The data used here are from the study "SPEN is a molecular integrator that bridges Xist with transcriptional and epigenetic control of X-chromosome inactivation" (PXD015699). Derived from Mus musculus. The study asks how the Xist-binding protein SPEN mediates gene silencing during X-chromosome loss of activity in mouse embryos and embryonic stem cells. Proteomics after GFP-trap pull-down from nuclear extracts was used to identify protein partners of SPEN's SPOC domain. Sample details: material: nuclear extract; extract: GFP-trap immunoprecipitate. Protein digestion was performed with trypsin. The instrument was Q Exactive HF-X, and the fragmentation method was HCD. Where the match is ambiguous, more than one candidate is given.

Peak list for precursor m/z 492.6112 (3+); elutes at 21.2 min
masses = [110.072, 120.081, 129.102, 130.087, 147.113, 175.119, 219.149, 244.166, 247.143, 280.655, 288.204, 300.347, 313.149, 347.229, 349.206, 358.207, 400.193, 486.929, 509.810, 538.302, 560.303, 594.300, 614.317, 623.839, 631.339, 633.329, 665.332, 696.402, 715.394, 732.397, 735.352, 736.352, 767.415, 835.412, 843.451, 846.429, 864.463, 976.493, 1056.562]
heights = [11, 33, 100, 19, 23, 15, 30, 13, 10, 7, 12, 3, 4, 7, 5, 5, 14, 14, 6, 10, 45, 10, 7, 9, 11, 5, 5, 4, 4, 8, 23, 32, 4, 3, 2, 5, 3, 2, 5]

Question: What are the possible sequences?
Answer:
1. KYKPLNTAPNTTK 99%

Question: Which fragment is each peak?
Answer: 129.102: y1-H2O, 560.303: y5, 147.113: y1, 130.087: y1-NH3, 631.339: y6, 280.655: y5++, 614.317: y6-NH3, 846.429: y8, 1056.562: y10, 349.206: y3, 313.149: int(PNT)

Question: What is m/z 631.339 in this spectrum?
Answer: The signal at m/z 631.339 is annotated y6: the last 6 residues (APNTTK), charge 1+.

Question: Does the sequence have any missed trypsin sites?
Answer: The enzyme failed to cut after K1, giving a count of 1.